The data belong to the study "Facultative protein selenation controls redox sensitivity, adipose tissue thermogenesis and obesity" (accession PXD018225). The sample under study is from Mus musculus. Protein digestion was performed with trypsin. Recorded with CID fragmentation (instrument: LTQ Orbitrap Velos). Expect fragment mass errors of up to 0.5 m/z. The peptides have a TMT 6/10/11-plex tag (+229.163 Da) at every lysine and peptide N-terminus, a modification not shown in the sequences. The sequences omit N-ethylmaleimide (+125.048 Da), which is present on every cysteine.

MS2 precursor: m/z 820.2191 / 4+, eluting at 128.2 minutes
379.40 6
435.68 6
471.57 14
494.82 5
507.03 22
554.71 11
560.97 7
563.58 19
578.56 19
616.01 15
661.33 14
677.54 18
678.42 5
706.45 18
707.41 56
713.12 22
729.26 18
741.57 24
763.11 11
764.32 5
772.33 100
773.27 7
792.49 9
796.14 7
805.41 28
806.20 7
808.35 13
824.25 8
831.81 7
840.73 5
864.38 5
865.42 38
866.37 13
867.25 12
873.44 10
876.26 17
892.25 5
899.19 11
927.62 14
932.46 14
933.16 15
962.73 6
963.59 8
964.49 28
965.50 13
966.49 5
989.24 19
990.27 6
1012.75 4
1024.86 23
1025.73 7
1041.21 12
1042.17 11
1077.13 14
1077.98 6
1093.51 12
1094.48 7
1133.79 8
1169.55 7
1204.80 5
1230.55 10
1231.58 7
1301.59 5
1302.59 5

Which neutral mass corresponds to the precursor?
Evaluating 4 × (m/z − 1.00728) gives 3276.847 Da.

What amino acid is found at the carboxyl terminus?
K, that is, lysine.

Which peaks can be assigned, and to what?
379.40: b3++ | 471.57: b5++ | 507.03: b6++ | 563.58: b7++ | 616.01: y8++ | 661.33: y3+ | 677.54: b8++ | 713.12: b9++ | 741.57: b10++ | 772.33: b18+++ | 805.41: b19+++ | 808.35: y4+ | 840.73: b12++ | 865.42: y5+ | 866.37: y5+ isotope | 876.26: b13++ | 899.19: y14++ | 927.62: y15++ | 932.46: b14++ | 964.49: y6+ | 965.50: y6+ isotope | 989.24: b15++ | 1012.75: b6+ | 1024.86: b16++ | 1077.13: y17++ | 1093.51: y7+ | 1094.48: y7+ isotope | 1133.79: y18++ | 1204.80: y20++ | 1230.55: y8+ | 1231.58: y8+ isotope | 1301.59: y9+ | 1302.59: y9+ isotope

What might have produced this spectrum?
KGLIAAICAGPTALLAHEVGFGCK, probability 0.99

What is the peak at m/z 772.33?
The ion at m/z 772.33 is b18+++, corresponding to the first 18 residues (KGLIAAICAGPTALLAHE), charge 3+.

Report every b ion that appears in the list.
b3, b5, b6, b7, b8, b9, b10, b12, b13, b14, b15, b16, b18 and b19.